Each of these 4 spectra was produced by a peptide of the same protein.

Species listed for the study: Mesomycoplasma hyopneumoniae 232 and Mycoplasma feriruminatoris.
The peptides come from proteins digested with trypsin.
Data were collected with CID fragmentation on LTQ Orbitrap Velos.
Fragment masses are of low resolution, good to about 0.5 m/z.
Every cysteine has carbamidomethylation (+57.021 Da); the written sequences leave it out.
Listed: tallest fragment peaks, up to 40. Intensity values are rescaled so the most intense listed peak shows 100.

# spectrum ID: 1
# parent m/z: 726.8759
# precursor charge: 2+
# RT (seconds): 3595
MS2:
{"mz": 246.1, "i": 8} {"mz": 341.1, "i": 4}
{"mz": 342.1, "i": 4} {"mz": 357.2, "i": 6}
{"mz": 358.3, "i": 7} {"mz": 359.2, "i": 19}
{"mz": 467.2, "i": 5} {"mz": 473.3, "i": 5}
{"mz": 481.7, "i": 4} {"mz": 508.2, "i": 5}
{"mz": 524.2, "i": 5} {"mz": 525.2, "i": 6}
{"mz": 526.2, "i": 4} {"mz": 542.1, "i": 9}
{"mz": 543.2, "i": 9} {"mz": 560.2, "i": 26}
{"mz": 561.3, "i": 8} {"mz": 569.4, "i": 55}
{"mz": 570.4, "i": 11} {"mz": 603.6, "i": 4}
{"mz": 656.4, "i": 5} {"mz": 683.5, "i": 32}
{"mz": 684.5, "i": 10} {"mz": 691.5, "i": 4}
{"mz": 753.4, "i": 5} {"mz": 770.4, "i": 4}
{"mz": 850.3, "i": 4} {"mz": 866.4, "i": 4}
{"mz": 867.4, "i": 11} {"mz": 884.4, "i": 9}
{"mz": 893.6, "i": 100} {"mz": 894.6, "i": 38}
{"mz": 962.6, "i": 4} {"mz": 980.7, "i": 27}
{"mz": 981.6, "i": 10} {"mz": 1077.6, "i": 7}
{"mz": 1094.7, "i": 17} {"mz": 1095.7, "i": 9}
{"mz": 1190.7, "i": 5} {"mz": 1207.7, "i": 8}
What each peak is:
m/z 246.1: y2
m/z 569.4: y5
m/z 683.5: y6
m/z 893.6: y8
m/z 980.7: y9
m/z 1094.7: y10
m/z 359.2: b3
m/z 473.3: b4
m/z 560.2: b5
m/z 770.4: b7
m/z 884.4: b8
m/z 1207.7: b11
m/z 962.6: y9-H2O
m/z 341.1: b3-H2O
m/z 342.1: b3-NH3
m/z 542.1: b5-H2O
m/z 543.2: b5-NH3
m/z 753.4: b7-NH3
m/z 866.4: b8-H2O
m/z 867.4: b8-NH3
m/z 1190.7: b11-NH3
m/z 561.3: b5 M+1
m/z 570.4: y5 M+1
m/z 684.5: y6 M+1
m/z 894.6: y8 M+1
m/z 981.6: y9 M+1
m/z 1095.7: y10 M+1
Interpretation: NDENSPINPIIAR
Match confidence: 99%

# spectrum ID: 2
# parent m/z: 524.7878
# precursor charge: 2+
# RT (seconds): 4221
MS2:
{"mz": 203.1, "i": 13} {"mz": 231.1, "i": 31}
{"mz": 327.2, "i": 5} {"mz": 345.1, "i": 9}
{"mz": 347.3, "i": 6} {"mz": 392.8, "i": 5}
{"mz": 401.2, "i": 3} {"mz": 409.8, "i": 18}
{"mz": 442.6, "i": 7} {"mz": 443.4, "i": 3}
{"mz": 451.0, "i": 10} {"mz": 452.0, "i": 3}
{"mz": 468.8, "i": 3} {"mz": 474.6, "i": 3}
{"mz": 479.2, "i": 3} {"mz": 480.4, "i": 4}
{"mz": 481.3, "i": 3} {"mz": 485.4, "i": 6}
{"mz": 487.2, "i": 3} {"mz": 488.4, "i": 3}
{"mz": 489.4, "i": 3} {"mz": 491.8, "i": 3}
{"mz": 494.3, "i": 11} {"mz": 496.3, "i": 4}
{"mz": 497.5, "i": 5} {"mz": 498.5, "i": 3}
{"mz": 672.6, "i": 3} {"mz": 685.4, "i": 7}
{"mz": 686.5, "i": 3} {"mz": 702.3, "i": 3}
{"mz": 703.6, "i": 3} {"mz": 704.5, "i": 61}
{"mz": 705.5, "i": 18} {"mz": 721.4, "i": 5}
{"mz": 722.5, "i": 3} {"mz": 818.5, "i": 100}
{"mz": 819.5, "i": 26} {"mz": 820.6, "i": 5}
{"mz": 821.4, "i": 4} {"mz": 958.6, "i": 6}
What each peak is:
m/z 347.3: y3
m/z 494.3: y4
m/z 704.5: y6
m/z 818.5: y7
m/z 409.8: y7²⁺
m/z 231.1: b2
m/z 345.1: b3
m/z 702.3: b6
m/z 327.2: b3-H2O
m/z 685.4: b6-NH3
m/z 203.1: a2
m/z 705.5: y6 M+1
m/z 819.5: y7 M+1
Interpretation: TENPIFSLK
Match confidence: 99%

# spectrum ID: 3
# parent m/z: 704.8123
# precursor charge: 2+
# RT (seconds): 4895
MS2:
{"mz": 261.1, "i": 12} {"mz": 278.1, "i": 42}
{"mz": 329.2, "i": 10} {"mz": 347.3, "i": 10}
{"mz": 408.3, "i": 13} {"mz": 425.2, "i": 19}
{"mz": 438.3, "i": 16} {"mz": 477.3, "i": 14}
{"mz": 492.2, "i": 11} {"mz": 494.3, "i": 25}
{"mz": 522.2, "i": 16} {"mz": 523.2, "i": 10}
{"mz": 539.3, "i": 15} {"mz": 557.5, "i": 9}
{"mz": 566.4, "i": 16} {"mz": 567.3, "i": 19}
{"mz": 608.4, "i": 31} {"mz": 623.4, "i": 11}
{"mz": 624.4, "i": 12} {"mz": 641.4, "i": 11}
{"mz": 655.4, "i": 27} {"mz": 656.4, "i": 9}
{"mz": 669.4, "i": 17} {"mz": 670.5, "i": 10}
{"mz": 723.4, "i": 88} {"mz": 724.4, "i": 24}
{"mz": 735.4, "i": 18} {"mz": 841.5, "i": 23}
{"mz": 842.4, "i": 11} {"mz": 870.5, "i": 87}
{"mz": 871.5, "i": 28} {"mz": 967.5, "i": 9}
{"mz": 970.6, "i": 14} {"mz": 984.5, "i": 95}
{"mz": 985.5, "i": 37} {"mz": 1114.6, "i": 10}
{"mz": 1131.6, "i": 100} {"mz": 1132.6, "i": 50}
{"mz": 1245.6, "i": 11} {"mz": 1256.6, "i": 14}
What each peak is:
m/z 347.3: y3
m/z 494.3: y4
m/z 608.4: y5
m/z 723.4: y6
m/z 870.5: y7
m/z 984.5: y8
m/z 1131.6: y9
m/z 566.4: y9²⁺
m/z 1245.6: y10
m/z 623.4: y10²⁺
m/z 278.1: b2
m/z 425.2: b3
m/z 539.3: b4
m/z 329.2: y3-H2O
m/z 477.3: y4-NH3
m/z 967.5: y8-NH3
m/z 1114.6: y9-NH3
m/z 408.3: b3-NH3
m/z 522.2: b4-NH3
m/z 669.4: b5-NH3
m/z 724.4: y6 M+1
m/z 871.5: y7 M+1
m/z 985.5: y8 M+1
m/z 1132.6: y9 M+1
Interpretation: YNFNFDNFEAK
Match confidence: 99%

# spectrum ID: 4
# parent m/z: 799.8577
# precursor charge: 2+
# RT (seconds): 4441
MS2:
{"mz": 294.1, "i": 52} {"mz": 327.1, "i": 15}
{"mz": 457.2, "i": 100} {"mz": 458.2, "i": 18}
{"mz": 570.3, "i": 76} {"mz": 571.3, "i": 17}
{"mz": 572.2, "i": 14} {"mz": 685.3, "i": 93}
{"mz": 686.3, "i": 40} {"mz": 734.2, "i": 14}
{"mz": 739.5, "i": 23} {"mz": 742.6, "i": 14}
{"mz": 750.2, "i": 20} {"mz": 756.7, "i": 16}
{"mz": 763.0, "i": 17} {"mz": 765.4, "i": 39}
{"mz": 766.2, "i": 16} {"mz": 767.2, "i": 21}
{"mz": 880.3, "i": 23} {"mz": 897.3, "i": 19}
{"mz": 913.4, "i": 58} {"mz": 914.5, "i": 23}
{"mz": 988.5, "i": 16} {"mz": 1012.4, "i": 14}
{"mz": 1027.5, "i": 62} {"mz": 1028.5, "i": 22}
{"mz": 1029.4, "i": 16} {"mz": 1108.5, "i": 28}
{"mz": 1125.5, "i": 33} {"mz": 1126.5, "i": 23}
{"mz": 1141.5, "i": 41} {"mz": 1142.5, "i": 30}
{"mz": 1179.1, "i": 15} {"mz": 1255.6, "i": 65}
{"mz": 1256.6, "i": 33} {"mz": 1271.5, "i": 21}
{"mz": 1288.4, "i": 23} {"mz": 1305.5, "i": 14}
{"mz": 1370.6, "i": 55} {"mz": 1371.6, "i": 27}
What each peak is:
m/z 294.1: y2
m/z 457.2: y3
m/z 570.3: y4
m/z 685.3: y5
m/z 913.4: y7
m/z 1027.5: y8
m/z 1141.5: y9
m/z 1255.6: y10
m/z 1370.6: y11
m/z 572.2: b5
m/z 1029.4: b9
m/z 1305.5: b11
m/z 327.1: b3-NH3
m/z 897.3: b8-NH3
m/z 1012.4: b9-NH3
m/z 1125.5: b10-NH3
m/z 1288.4: b11-NH3
m/z 914.5: y7 M+1
m/z 1028.5: y8 M+1
m/z 1126.5: b10-NH3 M+1
m/z 1256.6: y10 M+1
m/z 1371.6: y11 M+1
Interpretation: NNDNNNDLDLYFK
Match confidence: 99%

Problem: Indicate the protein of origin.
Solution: Uncharacterized protein (mhp107, Q601U4, Mesomycoplasma hyopneumoniae).

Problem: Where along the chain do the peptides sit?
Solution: TENPIFSLK (259-267), YNFNFDNFEAK (541-551), NNDNNNDLDLYFK (932-944), NDENSPINPIIAR (1007-1019).

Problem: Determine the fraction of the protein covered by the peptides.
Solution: Sequence coverage is 4% (46 of 1032 residues).